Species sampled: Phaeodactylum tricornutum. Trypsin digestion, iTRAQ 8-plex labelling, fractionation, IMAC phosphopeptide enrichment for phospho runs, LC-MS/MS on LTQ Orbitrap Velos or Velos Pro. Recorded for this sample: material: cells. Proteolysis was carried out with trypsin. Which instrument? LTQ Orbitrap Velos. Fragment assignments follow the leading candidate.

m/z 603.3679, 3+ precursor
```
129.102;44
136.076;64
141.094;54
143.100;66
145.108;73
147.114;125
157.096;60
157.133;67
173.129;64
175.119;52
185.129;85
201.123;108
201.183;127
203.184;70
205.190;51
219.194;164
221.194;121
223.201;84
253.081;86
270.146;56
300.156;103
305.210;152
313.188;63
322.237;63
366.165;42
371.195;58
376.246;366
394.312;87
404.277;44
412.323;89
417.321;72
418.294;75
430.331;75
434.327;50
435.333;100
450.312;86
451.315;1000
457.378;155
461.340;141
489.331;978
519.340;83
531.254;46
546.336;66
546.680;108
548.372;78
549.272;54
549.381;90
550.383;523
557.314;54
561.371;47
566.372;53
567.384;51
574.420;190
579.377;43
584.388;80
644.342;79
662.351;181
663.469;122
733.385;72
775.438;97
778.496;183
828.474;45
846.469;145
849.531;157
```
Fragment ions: 451.32: y1 +K(itraq8); 550.38: y2 +V; 663.47: y3 +L; 778.50: y4 +D; 849.53: y5 +A; 201.12: b2 +LS; 662.35: b7; 775.44: b8 +I; 846.47: b9 +A; 270.15: b3-18; 644.34: b7-18; 173.13: a2; 300.16: int. IAD; 313.19: int. GAIA; 305.21: intact tag
Suggested sequence: LSSFVGAIAIADLVK(itraq8)
Match confidence: 99%
Could also be: none
Calculated monoisotopic mass: 1807.0762 Da
Backbone bonds with an ion: 9 of 14
Protein: CCT-beta (PTTT1_LOCUS20717, A0A8J9S5J9)
Organism: Phaeodactylum tricornutum
Residues the ladder does not order: L1-S2, S3-A7